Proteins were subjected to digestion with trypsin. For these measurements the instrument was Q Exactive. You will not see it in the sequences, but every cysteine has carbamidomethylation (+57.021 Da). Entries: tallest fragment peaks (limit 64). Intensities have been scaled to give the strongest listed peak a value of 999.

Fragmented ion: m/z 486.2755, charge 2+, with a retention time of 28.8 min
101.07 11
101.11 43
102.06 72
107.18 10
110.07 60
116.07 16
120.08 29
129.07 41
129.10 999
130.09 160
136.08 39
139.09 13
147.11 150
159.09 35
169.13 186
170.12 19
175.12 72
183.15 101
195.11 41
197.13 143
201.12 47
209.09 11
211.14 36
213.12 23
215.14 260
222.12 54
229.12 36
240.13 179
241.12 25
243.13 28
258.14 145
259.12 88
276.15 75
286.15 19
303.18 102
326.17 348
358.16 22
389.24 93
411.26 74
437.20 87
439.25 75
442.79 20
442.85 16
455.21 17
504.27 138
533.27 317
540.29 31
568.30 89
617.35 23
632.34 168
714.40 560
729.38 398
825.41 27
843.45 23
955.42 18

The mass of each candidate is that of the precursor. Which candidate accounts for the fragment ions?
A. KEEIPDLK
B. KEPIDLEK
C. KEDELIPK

(B)
In terms of matched b and y ions, the counts are 4 for A, 8 for B and 4 for C.

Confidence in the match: secure, 99%
Peak assignments:
| m/z | ion |
|---|---|
| 101.11 | a1 |
| 102.06 | imm(E) |
| 129.10 | y1-H2O |
| 130.09 | y1-NH3 |
| 147.11 | y1 |
| 240.13 | b2-H2O |
| 241.12 | b2-NH3 |
| 258.14 | b2 |
| 276.15 | y2 |
| 326.17 | int PID |
| 358.16 | int DLE |
| 389.24 | y3 |
| 439.25 | int PIDL |
| 455.21 | int EPID |
| 504.27 | y4 |
| 568.30 | int PIDLE |
| 617.35 | y5 |
| 714.40 | y6 |
| 843.45 | y7 |